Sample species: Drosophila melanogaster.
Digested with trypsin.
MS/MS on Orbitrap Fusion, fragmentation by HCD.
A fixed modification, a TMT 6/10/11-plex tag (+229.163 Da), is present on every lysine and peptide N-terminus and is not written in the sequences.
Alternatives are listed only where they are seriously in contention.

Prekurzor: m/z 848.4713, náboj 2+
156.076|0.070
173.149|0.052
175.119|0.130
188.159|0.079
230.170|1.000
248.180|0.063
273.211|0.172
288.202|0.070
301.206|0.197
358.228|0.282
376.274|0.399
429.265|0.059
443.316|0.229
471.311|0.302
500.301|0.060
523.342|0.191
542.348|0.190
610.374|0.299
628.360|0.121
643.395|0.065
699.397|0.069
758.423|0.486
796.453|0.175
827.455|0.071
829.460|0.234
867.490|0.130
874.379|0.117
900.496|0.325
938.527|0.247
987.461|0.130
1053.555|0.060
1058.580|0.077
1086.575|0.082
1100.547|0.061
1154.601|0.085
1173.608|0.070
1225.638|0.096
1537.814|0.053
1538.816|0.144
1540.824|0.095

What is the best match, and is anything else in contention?
AGIATDAAWSFK, high

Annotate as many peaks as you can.
mz,ion
376.274,y1
523.342,y2
610.374,y3
796.453,y4
867.490,y5
938.527,y6
1053.555,y7
1154.601,y8
1225.638,y9
301.206,b1
358.228,b2
471.311,b3
542.348,b4
643.395,b5
758.423,b6
829.460,b7
900.496,b8
1086.575,b9
1173.608,b10
273.211,a1
443.316,a3
1058.580,a9
230.170,whole tag

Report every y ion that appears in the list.
y1, y2, y3, y4, y5, y6, y7, y8 and y9.

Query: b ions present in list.
b1, b2, b3, b4, b5, b6, b7, b8, b9 and b10.

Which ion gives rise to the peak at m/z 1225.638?
The ion y9 accounts for m/z 1225.638: the last 9 residues (ATDAAWSFK), charge 1+.